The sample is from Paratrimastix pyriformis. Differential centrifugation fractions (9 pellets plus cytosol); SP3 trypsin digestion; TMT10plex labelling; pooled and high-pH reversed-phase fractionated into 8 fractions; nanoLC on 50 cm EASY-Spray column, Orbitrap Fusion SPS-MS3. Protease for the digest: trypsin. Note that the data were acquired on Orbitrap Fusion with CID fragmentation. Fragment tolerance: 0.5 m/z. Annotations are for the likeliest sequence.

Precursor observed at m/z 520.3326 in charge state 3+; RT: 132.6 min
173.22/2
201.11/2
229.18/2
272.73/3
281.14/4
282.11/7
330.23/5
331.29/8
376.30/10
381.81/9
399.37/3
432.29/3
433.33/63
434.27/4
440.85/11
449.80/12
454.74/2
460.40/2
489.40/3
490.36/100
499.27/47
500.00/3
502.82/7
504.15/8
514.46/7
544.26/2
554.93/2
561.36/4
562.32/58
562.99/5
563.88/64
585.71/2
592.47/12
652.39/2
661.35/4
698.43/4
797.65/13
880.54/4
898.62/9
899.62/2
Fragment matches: 376.30 -> y1 +K(+229.16); 433.33 -> y2 +G; 562.32 -> y3 +E; 661.35 -> y4 +V; 331.29 -> y4^2; 381.81 -> y5^2 +T; 698.43 -> b4; 797.65 -> b5 +V; 399.37 -> b5^2; 898.62 -> b6 +T; 449.80 -> b6^2; 499.27 -> b7^2 +V; 563.88 -> b8^2 +E; 592.47 -> b9^2 +G; 880.54 -> b6-H2O; 440.85 -> b6-H2O^2; 490.36 -> b7-H2O^2; 514.46 -> parent-H2O^3; 434.27 -> y2 iso1; 899.62 -> b6 iso1
Likeliest peptide: (+229.16)-LLELVTVEGK(+229.16) (0.99)
PTMs: a TMT 6/10/11-plex tag on the N-terminus and a TMT 6/10/11-plex tag on K10
Calculated monoisotopic mass: 1557.9747 Da
Matched intensity: 87%
From protein: RanBD1 domain-containing protein (PAPYR_7773, A0ABQ8UEI1)
Location: 330-339
Organism: Paratrimastix pyriformis
Neutral mass: 1557.976 Da
Order not shown by the fragments: L1-L4